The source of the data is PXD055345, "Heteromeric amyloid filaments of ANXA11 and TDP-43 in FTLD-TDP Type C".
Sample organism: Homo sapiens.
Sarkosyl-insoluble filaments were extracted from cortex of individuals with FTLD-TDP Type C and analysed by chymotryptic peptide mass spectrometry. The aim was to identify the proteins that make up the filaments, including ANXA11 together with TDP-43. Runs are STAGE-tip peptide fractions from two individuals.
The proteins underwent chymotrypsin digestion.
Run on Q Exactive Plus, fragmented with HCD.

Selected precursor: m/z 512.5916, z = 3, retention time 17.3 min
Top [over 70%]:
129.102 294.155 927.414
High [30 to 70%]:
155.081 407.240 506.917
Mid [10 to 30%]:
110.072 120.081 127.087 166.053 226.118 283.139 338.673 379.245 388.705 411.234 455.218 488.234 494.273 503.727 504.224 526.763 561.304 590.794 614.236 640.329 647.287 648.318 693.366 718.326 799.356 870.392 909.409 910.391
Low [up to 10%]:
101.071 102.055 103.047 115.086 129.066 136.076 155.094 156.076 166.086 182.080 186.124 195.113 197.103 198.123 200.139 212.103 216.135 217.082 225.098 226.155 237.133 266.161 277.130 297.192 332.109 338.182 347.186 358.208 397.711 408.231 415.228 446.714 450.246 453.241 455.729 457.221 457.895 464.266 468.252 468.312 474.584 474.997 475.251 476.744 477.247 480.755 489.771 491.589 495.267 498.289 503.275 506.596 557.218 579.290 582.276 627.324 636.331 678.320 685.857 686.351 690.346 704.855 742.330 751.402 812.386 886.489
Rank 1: FNRNDAKEPKAVM(ox) (prob. 0.90)
Chemical formula: C65H106N20O21S; Monoisotopic mass: 1534.7562 Da; Precursor mass error: -2.1 ppm; Explained intensity: 13%; Bond coverage: 6 of 12; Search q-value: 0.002; Protein match: Arf-GAP with dual PH domain-containing protein 1 (ADAP1, O75689); Termini: one end was not made by the enzyme
Peak annotations:
166.053,y1
561.304,y5
690.346,y6
647.287,b5
718.326,b6
488.234,b8^2+
636.331,b11^2+
685.857,b12^2+
627.324,b11-H2O^2+
506.917,precursor-NH3^3+
102.055,E immonium
120.081,F immonium